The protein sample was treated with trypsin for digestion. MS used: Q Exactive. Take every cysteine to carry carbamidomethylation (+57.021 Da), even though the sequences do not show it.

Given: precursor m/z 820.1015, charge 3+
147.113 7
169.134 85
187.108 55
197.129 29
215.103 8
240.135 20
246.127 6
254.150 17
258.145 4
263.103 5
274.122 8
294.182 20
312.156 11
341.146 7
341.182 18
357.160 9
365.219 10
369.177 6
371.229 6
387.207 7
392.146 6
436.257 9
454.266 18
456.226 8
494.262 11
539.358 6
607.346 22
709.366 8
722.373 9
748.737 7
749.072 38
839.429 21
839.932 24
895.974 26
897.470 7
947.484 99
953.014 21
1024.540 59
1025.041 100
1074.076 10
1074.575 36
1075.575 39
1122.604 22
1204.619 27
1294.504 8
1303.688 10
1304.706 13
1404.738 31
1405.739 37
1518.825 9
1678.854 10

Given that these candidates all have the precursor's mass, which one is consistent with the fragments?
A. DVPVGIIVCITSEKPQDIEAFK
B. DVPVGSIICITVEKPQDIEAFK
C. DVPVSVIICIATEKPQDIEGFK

B = DVPVGSIICITVEKPQDIEAFK. Matched b and y ions: 14 for A, 18 for B and 7 for C.

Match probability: 0.99
Assigned peaks:
y_18++ isotope: 1025.041
y_8: 947.484
int VP-CO: 169.134
y_18++: 1024.540
a_2: 187.108
y_9: 1075.575
y_12 isotope: 1405.739
y_12: 1404.738
int VP: 197.129
y_10: 1204.619
y_15++: 895.974
y_14++ isotope: 839.932
y_20++: 1122.604
y_5: 607.346
y_14++: 839.429
int EK-H2O: 240.135
y_2: 294.182
int VEKP: 454.266
int PVGS: 341.182
int PVG: 254.150
b_3: 312.156
y_4: 494.262
y_3: 365.219
y_19++: 1074.076
y_11: 1303.688
y_6: 722.373
int IC: 274.122
b_2: 215.103
y_20+++: 748.737
y_1: 147.113
int PQD: 341.146
int IIC: 387.207
int IC-CO: 246.127
int GSII: 371.229
int EK: 258.145